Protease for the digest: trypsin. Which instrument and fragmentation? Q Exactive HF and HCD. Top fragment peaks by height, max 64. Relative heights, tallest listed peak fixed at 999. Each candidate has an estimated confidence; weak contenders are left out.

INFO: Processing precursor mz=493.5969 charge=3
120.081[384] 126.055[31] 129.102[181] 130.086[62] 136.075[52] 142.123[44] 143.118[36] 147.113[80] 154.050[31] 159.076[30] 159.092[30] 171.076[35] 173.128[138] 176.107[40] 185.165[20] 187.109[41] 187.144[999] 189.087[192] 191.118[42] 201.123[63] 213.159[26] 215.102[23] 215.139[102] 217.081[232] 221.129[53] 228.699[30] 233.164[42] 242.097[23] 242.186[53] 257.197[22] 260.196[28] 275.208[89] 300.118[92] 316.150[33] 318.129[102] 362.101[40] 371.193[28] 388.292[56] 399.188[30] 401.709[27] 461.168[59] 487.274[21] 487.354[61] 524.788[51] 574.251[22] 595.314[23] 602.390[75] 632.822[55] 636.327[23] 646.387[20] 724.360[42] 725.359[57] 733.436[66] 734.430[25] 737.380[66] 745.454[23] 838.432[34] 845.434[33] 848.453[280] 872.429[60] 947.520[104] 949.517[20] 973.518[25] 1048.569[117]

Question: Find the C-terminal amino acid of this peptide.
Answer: The residue is lysine (K).

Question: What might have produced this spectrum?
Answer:
1) TISETVDMDVLKK, 99%

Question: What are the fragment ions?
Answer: 129.102: y1-H2O; 130.086: y1-NH3; 147.113: y1; 173.128: internal-IS-CO; 185.165: internal-VL-CO; 187.109: internal-VD-CO; 187.144: a2; 189.087: internal-SE-CO; 201.123: internal-IS; 213.159: internal-VL; 215.102: internal-VD; 215.139: b2; 217.081: internal-SE; 242.186: internal-LK; 257.197: y2-H2O; 275.208: y2; 300.118: internal-SET-H2O; 316.150: internal-TVD; 318.129: internal-SET; 362.101: internal-DMD; 388.292: y3; 461.168: internal-VDMD; 487.354: y4; 524.788: y9 2+; 602.390: y5; 632.822: y11 2+; 848.453: y7; 947.520: y8; 1048.569: y9

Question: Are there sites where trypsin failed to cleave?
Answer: 1 (after K12).